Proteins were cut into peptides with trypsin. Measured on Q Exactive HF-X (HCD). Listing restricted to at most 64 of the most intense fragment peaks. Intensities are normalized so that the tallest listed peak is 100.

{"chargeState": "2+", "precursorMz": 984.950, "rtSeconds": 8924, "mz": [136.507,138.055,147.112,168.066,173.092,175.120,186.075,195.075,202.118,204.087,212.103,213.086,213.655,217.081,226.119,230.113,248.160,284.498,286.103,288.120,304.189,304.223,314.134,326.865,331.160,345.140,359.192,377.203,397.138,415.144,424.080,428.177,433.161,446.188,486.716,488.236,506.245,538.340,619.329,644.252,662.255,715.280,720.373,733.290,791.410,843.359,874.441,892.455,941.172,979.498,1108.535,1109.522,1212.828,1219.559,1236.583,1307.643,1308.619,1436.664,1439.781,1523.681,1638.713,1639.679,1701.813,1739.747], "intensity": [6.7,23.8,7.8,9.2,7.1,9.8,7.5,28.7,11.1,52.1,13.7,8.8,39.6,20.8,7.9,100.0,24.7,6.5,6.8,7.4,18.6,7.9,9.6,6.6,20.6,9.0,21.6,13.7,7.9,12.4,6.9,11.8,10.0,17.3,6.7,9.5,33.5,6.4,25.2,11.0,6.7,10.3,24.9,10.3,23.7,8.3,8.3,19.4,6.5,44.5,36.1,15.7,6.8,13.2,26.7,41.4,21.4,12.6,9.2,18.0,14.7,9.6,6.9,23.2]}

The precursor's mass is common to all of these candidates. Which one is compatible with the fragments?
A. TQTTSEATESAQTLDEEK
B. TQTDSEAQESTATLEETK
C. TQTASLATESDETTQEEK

Candidate B.

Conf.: 99%
What each peak is: 147.112 (y1); 173.092 (TA internal); 202.118 (a2); 212.103 (b2-H2O); 213.086 (b2-NH3); 217.081 (TD internal); 230.113 (b2); 248.160 (y2); 288.120 (SEA internal); 314.134 (b3-NH3); 331.160 (b3); 345.140 (QTD internal); 359.192 (y3-H2O); 377.203 (y3); 428.177 (b4-H2O); 446.188 (b4); 488.236 (y4-H2O); 506.245 (y4); 619.329 (y5); 644.252 (b6-H2O); 662.255 (b6); 715.280 (b7-H2O); 720.373 (y6); 733.290 (b7); 791.410 (y7); 843.359 (b8-H2O); 874.441 (y8-H2O); 892.455 (y8); 979.498 (y9); 1108.535 (y10); 1219.559 (y11-NH3); 1236.583 (y11); 1307.643 (y12); 1436.664 (y13); 1523.681 (y14); 1638.713 (y15); 1739.747 (y16)